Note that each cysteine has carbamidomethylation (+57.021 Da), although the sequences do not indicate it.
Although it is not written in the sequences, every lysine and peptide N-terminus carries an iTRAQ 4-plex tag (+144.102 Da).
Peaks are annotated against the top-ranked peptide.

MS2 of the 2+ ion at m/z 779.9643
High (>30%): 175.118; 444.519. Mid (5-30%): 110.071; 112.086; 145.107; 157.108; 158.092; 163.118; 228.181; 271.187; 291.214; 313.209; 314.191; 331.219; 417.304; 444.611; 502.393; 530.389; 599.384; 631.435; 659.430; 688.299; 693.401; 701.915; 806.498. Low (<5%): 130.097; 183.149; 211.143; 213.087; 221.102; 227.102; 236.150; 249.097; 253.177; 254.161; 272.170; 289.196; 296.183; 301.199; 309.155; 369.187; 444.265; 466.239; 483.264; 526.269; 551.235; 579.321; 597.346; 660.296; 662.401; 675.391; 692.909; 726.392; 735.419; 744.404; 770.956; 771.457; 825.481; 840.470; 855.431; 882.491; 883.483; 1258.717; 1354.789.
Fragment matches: 175.118 -> y1 +R, 331.219 -> y2 +R, 417.304 -> b1 +K, 530.389 -> b2 +I, 659.430 -> b3 +E, 806.498 -> b4 +F, 692.909 -> b9²⁺, 157.108 -> y1-H2O, 158.092 -> y1-NH3, 313.209 -> y2-H2O, 314.191 -> y2-NH3, 526.269 -> y4-NH3, 735.419 -> y6-H2O, 882.491 -> y7-H2O, 502.393 -> a2, 631.435 -> a3, 770.956 -> p-H2O²⁺, 771.457 -> p-NH3²⁺, 183.149 -> internal PL-CO, 211.143 -> internal PL, 213.087 -> internal PD, 369.187 -> internal PDR, 579.321 -> internal PLPDR, 112.086 -> imm. R-NH3
Shortlist:
* KIEFPLPDRR | secure, 99%
PTMs: only the fixed ones; Mass error: -6.0 ppm; Explained intensity: 53%; Bond coverage: 6 of 9; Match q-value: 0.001; Taxon: Homo sapiens; Precursor neutral mass: 1557.914 Da; Order not shown by the fragments: P5-D8

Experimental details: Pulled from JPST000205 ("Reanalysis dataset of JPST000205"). Sampled organism(s): Homo sapiens. Sample conditions: strain: HCT116; material: cells; health: colorectal cancer; itraq mix: metastatic clone (116, 117) vs non-metastatic parent clone (114, 115). Cleavage enzyme: trypsin. Source instrument: LTQ Orbitrap Velos.